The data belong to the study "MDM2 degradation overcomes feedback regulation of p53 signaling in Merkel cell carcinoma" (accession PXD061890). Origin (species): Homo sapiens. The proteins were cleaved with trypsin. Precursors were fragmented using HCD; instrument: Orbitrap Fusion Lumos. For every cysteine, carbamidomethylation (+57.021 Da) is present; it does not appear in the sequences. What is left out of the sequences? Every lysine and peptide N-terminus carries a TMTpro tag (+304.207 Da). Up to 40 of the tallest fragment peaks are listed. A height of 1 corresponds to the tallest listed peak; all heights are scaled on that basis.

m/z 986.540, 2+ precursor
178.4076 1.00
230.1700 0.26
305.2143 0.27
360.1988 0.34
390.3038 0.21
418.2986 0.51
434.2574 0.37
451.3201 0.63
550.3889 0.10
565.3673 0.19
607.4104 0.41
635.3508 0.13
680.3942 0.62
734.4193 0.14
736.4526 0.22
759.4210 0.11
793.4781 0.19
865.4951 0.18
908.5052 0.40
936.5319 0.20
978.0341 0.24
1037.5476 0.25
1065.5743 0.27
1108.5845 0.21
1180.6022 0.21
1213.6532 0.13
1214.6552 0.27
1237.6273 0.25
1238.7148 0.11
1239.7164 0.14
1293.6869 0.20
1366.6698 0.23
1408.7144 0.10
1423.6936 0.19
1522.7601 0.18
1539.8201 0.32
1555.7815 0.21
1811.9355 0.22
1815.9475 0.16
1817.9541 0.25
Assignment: EPLDLGAPISSLDGQR (tentative, 60%)
Precursor neutral mass: 1971.065 Da
Marked peaks:
cleaved tag 305.2143
y3 360.1988
b1 434.2574
b4 759.4210
parent-NH3++ 978.0341
y12 1213.6532
Probable second peptide in the scan: IFDIDEAEEGVK, 2+, precursor 987.04. Ions: y1 451.3201, y2 550.3889, b2 565.3673, y3 607.4104, b3 680.3942, y4 736.4526, b4 793.4781, y5 865.4951, b5 908.5052, y6 936.5319, b6 1037.5476, y7 1065.5743, b7 1108.5845, y8 1180.6022, b8 1237.6273, y9 1293.6869, b9 1366.6698, y10 1408.7144, b10 1423.6936, b11 1522.7601, y11 1555.7815